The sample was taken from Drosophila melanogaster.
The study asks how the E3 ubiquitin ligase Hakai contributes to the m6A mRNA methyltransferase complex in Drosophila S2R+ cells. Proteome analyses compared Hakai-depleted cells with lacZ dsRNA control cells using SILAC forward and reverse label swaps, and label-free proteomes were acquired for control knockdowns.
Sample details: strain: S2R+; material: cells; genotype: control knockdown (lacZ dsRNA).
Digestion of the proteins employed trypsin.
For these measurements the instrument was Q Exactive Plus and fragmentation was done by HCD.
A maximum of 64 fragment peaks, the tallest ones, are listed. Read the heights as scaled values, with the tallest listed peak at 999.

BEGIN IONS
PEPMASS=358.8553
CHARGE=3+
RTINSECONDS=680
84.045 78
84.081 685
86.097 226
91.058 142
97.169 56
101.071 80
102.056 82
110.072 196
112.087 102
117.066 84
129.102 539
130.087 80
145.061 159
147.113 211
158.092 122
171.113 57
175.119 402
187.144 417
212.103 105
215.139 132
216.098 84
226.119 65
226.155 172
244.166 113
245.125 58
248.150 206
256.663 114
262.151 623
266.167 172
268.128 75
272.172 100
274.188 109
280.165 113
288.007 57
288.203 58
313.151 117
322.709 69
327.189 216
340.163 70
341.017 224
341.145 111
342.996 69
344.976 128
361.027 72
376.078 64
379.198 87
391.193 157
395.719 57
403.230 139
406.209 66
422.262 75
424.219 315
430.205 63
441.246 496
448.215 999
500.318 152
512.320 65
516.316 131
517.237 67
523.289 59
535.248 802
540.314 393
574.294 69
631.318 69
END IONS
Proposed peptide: KPTNVSGESR (99%)
Formula: C43H75N15O17
Calculated monoisotopic mass: 1073.5465 Da
Mass error: -2.3 ppm
Share of listed intensity explained: 55%
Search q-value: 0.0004
Source protein: Ubiquitin conjugation factor E4 B (Ube4B, Q9VK44)
Organism: Drosophila melanogaster
Measured neutral mass: 1073.544 Da
Explained peaks:
ion	m/z
immonium E-H2O	84.045
immonium K-NH3	84.081
immonium E	102.056
immonium R-NH3	112.087
internal SG-CO	117.066
internal SG	145.061
y1-NH3	158.092
y1	175.119
y4-NH3 2+	216.098
b2	226.155
y2-NH3	245.125
y2	262.151
y5 2+	268.128
internal PTN	313.151
y3	391.193
b4-NH3	424.219
y4-H2O	430.205
b4	441.246
y4	448.215
a5	512.320
y5-H2O	517.237
b5-NH3	523.289
y5	535.248
b5	540.314